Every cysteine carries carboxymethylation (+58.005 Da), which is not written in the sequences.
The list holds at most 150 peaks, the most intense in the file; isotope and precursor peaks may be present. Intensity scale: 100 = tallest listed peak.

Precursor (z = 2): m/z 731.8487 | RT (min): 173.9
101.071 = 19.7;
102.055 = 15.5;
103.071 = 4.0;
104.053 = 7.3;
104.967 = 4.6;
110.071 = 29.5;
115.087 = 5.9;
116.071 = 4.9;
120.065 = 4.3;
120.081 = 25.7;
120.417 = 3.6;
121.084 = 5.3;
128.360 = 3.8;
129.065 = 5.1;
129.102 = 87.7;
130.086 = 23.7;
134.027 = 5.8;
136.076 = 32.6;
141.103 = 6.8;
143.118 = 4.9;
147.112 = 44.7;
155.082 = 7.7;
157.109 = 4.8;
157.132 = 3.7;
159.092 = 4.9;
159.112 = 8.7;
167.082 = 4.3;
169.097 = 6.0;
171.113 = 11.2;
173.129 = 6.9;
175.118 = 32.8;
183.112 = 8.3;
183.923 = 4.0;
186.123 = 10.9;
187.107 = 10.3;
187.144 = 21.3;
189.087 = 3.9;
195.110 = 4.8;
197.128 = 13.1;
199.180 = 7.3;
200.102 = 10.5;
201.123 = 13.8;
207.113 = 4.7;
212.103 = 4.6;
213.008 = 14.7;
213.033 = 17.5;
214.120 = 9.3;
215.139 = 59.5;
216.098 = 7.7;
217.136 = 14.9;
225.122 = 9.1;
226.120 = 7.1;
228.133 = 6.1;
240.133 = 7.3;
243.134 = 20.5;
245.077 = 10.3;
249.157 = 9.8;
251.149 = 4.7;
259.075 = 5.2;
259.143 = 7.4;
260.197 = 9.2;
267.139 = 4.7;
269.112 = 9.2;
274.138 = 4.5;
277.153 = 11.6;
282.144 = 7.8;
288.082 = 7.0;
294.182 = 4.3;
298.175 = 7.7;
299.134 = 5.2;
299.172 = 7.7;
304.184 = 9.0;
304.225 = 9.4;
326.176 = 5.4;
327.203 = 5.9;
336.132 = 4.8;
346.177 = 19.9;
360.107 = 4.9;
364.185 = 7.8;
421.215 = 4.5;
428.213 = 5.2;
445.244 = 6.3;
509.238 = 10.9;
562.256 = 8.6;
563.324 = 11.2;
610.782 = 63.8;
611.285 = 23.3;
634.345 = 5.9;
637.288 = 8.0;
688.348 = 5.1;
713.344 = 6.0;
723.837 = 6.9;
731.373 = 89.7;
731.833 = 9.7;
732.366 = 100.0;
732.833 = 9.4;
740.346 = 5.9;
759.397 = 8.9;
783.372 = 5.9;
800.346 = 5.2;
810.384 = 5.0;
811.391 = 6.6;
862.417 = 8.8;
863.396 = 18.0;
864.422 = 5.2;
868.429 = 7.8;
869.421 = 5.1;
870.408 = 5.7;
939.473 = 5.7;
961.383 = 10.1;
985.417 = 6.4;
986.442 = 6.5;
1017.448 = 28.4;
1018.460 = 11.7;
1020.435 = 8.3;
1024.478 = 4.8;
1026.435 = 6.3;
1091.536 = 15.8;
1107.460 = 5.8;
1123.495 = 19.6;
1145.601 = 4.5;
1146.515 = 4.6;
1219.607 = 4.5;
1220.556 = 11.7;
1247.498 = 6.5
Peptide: ELPPDQAQYCIK (confidence 90%)
Modifications: only the fixed ones | Chemical formula: C64H99N15O22S | Theoretical neutral mass: 1461.6810 Da | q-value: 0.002 | Residues whose order the peaks leave open: E1-L2, P4-Q6, A7-Y9
Peak labels: Q immonium 101.071, a(1) 102.055, y(1)-H2O 129.102, y(1)-NH3 130.086, Y immonium 136.076, y(1) 147.112, a(2) 215.139, b(2)-H2O 225.122, b(2) 243.134, y(2) 260.197, y(3) 421.215, internal PPDQA 509.238, y(9)++ 562.256, y(10)++ 610.782, y(10)++ M+1 611.285, internal PPDQAQ 637.288, y(6) 783.372, b(9)-H2O 1024.478, y(9) 1123.495, y(10) 1220.556

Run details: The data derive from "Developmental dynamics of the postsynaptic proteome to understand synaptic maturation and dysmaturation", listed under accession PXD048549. The study's record names Callithrix jacchus and Mus musculus. Recorded for this sample: health: normal; time: adult; extract: postsynaptic density fraction. Enzymatic digestion was performed using trypsin. Run on Q Exactive HF-X, fragmented with HCD.